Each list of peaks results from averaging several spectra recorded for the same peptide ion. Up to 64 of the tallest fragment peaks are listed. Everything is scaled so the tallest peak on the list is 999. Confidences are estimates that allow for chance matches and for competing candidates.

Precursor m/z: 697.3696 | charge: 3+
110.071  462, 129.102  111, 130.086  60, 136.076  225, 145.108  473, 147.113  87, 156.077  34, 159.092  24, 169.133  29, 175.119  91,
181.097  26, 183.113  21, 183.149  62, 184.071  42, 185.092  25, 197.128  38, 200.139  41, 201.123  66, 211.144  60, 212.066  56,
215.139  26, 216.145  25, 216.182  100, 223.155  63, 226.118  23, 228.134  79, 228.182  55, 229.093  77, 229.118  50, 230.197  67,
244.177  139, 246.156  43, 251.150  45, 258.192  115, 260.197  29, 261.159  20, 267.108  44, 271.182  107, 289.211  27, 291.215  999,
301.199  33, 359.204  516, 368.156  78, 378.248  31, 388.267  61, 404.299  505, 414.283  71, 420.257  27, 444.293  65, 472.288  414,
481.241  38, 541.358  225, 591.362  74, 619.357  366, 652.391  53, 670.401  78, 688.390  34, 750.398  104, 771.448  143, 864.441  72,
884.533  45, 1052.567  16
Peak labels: 291.22 is y1 | 359.20 is b2 | 404.30 is y2 | 145.11 is whole tag | 110.07 is imm. H | 472.29 is b3 | 619.36 is b4 | 541.36 is y3 | 771.45 is y5 | 244.18 is b1 | 271.18 is y3++ | 750.40 is b5 | 216.18 is a1 | 228.13 is int(NL) | 368.16 is int(TEH) | 670.40 is y4 | 229.09 is int(NN) | 591.36 is a4 | 864.44 is b6 | 201.12 is int(DI-CO) | 444.29 is a3 | 223.16 is int(HI-CO) | 652.39 is y4-H2O | 229.12 is int(DI) | 251.15 is int(HI) | 884.53 is y6 | 267.11 is int(EH) | 200.14 is int(NL-CO) | 197.13 is int(LT-H2O) | 481.24 is int(LTEH) | 215.14 is int(LT) | 261.16 is int(IF)
Rank 1: (itraq4)-VDIFMNNNNLTEHIK(itraq4) (confident, 99%)
Modifications: an iTRAQ 4-plex tag on the N-terminus and an iTRAQ 4-plex tag on K15
Chemical formula: C86[13C]6H148N24[15N]2O27S
Bonds covered: 12 of 14

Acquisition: The sample under study is from Plasmodium falciparum. Frag. method: HCD.